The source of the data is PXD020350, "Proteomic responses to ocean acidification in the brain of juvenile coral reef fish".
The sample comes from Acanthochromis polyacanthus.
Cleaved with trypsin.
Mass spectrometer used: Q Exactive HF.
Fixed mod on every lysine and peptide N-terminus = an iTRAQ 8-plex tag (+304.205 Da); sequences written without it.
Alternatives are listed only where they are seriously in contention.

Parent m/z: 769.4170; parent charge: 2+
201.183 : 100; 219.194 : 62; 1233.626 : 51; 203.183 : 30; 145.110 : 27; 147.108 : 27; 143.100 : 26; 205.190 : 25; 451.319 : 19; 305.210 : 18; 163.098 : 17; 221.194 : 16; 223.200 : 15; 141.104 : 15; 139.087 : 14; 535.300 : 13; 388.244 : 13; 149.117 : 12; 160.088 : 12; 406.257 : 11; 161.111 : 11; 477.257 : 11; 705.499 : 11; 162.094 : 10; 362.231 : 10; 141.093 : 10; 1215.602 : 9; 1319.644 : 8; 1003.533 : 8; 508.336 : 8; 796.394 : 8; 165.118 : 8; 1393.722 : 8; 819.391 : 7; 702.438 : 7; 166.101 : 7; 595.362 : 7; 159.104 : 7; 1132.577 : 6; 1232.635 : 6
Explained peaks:
305.210 → cleaved tag
406.257 → b1
451.319 → y1
508.336 → y2
535.300 → b2
595.362 → y3
796.394 → b5
1003.533 → y7
1132.577 → y8
Top candidate: TESSSFSGK
Reliability: very likely, 90%
Competing matches: none close
PTMs: only the fixed ones | Molecular formula: C52[13C]14H108N16[15N]2O23 | Calculated monoisotopic mass: 1536.8245 Da | Error: -3.3 ppm | Matched intensity: 14% | Source protein: Microtubule-associated protein 1Aa (A0A3Q1ES06) | Position in protein: 1718-1726